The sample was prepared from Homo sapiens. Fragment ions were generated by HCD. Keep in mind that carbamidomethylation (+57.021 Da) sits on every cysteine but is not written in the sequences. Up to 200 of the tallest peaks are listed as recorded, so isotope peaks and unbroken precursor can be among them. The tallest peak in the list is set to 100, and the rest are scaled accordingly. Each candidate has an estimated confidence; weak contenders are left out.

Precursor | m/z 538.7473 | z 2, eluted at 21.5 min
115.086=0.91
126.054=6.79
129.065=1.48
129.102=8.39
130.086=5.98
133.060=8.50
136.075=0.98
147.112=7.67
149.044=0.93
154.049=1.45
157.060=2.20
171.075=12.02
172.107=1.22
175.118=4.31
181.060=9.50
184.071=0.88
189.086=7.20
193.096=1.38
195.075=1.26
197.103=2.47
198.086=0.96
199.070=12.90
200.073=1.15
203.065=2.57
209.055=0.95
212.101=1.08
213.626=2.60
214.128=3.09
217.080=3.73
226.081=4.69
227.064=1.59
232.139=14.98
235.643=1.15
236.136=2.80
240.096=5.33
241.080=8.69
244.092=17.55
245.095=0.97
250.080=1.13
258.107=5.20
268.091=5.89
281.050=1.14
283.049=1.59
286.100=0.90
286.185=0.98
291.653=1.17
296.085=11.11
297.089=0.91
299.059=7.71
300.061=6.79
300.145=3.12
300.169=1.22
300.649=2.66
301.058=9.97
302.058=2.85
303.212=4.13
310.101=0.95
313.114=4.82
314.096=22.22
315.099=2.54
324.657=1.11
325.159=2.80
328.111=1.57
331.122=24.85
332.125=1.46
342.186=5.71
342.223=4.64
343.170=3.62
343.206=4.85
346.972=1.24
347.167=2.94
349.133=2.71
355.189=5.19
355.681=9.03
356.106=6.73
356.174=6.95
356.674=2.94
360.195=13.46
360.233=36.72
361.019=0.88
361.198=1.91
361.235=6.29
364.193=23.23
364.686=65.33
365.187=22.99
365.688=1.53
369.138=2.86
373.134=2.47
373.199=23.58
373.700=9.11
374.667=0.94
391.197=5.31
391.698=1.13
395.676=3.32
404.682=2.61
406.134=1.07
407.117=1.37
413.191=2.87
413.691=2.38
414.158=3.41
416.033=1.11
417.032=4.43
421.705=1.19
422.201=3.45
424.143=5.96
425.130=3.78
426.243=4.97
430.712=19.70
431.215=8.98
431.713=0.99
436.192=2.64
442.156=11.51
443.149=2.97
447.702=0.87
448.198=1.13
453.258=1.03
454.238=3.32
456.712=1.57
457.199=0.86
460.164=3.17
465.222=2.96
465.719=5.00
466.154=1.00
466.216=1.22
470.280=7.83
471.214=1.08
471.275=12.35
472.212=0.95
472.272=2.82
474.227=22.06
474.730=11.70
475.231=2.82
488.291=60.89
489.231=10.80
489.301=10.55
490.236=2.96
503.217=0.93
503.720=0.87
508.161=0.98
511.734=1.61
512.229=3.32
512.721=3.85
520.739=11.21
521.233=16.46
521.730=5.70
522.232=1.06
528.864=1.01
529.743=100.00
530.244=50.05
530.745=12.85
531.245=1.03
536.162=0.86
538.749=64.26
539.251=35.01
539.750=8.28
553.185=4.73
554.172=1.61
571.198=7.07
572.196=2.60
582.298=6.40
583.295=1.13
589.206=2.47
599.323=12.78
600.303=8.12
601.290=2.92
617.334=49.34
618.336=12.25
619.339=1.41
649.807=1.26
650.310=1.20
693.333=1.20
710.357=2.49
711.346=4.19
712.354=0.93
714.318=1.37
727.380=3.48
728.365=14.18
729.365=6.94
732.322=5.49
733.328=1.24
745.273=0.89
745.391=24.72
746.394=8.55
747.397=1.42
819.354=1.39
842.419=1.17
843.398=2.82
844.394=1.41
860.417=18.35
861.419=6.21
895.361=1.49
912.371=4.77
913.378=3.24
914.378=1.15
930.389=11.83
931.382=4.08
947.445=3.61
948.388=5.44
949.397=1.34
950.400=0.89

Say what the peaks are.
y1-H2O at 129.102; y1-NH3 at 130.086; y1 at 147.112; a2 at 189.086; b2-H2O at 199.070; b2-H2O isotope at 200.073; internal-SD at 203.065; internal-GR at 214.128; b2 at 217.080; y4-NH3++ at 236.136; internal-QE-H2O at 240.096; internal-DQ at 244.092; internal-DQ isotope at 245.095; internal-QE at 258.107; y2-NH3 at 286.185; y5-H2O++ at 300.169; y2 at 303.212; internal-SDQ-H2O at 313.114; b3-H2O at 314.096; b3-H2O isotope at 315.099; internal-SDQ at 331.122; internal-SDQ isotope at 332.125; internal-QGR at 342.186; y3-H2O at 342.223; y3-NH3 at 343.206; y3 at 360.233; y3 isotope at 361.235; y6-H2O++ at 364.193; y6-NH3++ at 364.686; y6-NH3++ isotope at 365.187; y6-NH3++ 2nd isotope at 365.688; internal-DQE at 373.134; y6++ at 373.199; y6++ isotope at 373.700; y7-H2O++ at 421.705; y7-NH3++ at 422.201; y7++ at 430.712; y7++ isotope at 431.215; y7++ 2nd isotope at 431.713; b4-H2O at 442.156; b4 at 460.164; y8-H2O++ at 465.222; y8-NH3++ at 465.719; y8-NH3++ isotope at 466.216; y4-H2O at 470.280; y8++ at 474.227; y8++ isotope at 474.730; y8++ 2nd isotope at 475.231; y4 at 488.291; precursor-H2O++ at 529.743; precursor-H2O++ isotope at 530.244; precursor-H2O++ 2nd isotope at 530.745; precursor-H2O++ 3rd isotope at 531.245; precursor++ at 538.749; precursor++ isotope at 539.251; precursor++ 2nd isotope at 539.750; b5-H2O at 571.198; b5 at 589.206; y5-H2O at 599.323; y5-NH3 at 600.303; y5 at 617.334; y5 isotope at 618.336; y5 2nd isotope at 619.339; y6-H2O at 727.380; y6-NH3 at 728.365; y6-NH3 isotope at 729.365; y6 at 745.391; y6 isotope at 746.394; y6 2nd isotope at 747.397; y7-NH3 at 843.398; y7-NH3 isotope at 844.394; y7 at 860.417; y7 isotope at 861.419; b8-H2O at 912.371; b8-H2O isotope at 913.378; b8-H2O 2nd isotope at 914.378; b8 at 930.389; y8 at 947.445

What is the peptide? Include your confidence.
ESDQEQGRK - 99%

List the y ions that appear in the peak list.
y1, y2, y3, y4, y5, y6, y7 and y8.

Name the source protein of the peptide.
Secernin-1 (SCRN1, Q12765), residues 359 to 367.